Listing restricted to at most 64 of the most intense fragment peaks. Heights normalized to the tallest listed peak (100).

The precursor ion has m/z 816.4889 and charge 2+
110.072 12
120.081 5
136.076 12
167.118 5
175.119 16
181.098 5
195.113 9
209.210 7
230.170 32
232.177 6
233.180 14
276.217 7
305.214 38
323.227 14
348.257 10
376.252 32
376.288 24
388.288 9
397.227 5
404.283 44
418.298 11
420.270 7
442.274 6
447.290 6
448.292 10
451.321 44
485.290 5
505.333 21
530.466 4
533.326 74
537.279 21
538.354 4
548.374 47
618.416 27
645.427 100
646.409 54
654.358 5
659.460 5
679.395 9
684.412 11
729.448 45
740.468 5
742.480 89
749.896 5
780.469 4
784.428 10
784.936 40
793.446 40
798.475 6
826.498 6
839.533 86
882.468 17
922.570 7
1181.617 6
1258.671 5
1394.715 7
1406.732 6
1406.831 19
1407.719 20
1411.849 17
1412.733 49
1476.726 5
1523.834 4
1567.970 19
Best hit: [TMTpro]-VEIM[Oxidation]PPPPK[TMTpro] (near certain, 99%)
Modifications: a TMTpro tag on the N-terminus, oxidation on M4 and a TMTpro tag on K9 | Calculated monoisotopic mass: 1630.9613 Da | Error: +1.2 ppm | Share of listed intensity explained: 60% | Cleavages seen: 8 of 8 | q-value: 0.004 | Protein: Lipoamide acyltransferase component of branched-chain alpha-keto acid dehydrogenase complex, mitochondrial (DBT, P11182) | Taxon: Homo sapiens | Neutral mass: 1630.963 Da | Order taken from the database: none
Marked peaks: int. PP-CO = 167.118, int. PP = 195.113, tag ion = 305.214, a1+ = 376.288, b1+ = 404.283, y5++ = 420.270, y1+ = 451.321, a2+ = 505.333, b2+ = 533.326, y2+ = 548.374, a3+ = 618.416, y3+ = 645.427, b3+ = 646.409, b4-CH4SO+ = 729.448, y4+ = 742.480, b4+ = 793.446, b5-CH4SO+ = 826.498, y5+ = 839.533, y6-CH4SO+ = 922.570

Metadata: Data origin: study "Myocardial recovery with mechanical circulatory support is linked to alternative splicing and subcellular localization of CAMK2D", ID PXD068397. Material from Homo sapiens was analysed. Protease for the digest: trypsin. Acquired on Q Exactive HF-X. Multiply charged fragments may be listed at their singly charged m/z, since the data were charge-deconvoluted.